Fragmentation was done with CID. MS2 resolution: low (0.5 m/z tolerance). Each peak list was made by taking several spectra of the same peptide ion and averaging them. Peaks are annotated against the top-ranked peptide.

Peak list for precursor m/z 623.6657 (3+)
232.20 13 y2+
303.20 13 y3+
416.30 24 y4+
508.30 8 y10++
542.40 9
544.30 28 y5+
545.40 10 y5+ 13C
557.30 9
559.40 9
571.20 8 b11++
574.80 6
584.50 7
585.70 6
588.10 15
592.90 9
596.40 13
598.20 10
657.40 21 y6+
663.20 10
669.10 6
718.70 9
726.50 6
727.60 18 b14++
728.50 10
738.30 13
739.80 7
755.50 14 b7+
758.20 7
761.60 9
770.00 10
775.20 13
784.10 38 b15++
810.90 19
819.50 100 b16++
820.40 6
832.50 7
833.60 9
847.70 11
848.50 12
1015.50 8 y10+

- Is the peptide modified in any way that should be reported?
  No reportable modification.

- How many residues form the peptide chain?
  Number of residues: 18.

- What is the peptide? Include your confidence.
  KADVNQVVDGDALQLAGR (confidence 99%)

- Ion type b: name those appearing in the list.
  b7, b11, b14, b15 and b16.